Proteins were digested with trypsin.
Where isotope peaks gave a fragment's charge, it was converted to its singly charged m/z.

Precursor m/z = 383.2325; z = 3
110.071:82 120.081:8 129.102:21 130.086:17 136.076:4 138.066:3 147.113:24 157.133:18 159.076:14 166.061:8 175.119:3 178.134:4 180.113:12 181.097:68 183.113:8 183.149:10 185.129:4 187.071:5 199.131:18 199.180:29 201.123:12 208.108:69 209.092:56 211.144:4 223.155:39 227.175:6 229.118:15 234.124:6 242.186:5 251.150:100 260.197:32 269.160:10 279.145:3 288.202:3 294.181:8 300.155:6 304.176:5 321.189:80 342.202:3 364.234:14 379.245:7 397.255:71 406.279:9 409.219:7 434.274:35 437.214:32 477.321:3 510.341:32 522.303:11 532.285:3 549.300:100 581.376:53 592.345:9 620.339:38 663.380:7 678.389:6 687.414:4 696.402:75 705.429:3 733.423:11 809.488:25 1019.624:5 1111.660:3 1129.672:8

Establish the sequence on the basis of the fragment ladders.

The precursor sits at m/z 383.2325 with charge 3+, so the neutral mass is 1146.676 Da.

In the y series, reading runs from the C-terminus and begins at water plus a proton (19.018):
y1 147.113: +128.095 = K
y2 260.197: +113.084 = L/I
y3 397.255: +137.058 = H
y4 510.341: +113.086 = L/I
y5 581.376: +71.035 = A
y6 696.402: +115.026 = D
y7 809.488: +113.086 = L/I
y9 1019.624: +210.136 = maybe L/I + P; order not shown
From the final y ion to the full peptide (MH+): 128.06 = Q

These steps get as far as Q[gap 210.136]LDALHLK, leaving the gaps open. Each L may be isoleucine.

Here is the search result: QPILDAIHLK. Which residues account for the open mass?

210.136 Da is PI, whose residues add up to 210.137.
The peptide's calculated mass is 1146.676 Da.

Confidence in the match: firm
Fragment matches: 251.15 [IH internal] | 549.30 [b5-H2O] | 110.07 [imm. H] | 321.19 [b3-H2O] | 696.40 [y6] | 397.26 [y3] | 208.11 [b2-H2O] | 209.09 [b2-NH3] | 581.38 [y5] | 223.16 [IH-CO internal] | 620.34 [b6-H2O] | 434.27 [b4-H2O] | 437.21 [DAIH internal] | 510.34 [y4] | 260.20 [y2] | 199.18 [IL-CO internal] | 809.49 [y7] | 147.11 [y1] | 129.10 [y1-H2O] | 157.13 [AI-CO internal] | 199.13 [y3++] | 130.09 [y1-NH3] | 229.12 [LD internal] | 159.08 [DA-CO internal] | 364.23 [IHL internal] | 201.12 [LD-CO internal] | 733.42 [b7-H2O] | 183.15 [PI-CO internal] | 379.25 [y3-H2O] | 300.16 [LDA internal] | 678.39 [y6-H2O] | 227.18 [IL internal] | 1019.62 [y9] | 187.07 [DA internal] | 242.19 [y2-H2O] | 211.14 [PI internal] | 185.13 [AI internal] | 342.20 [ILD internal]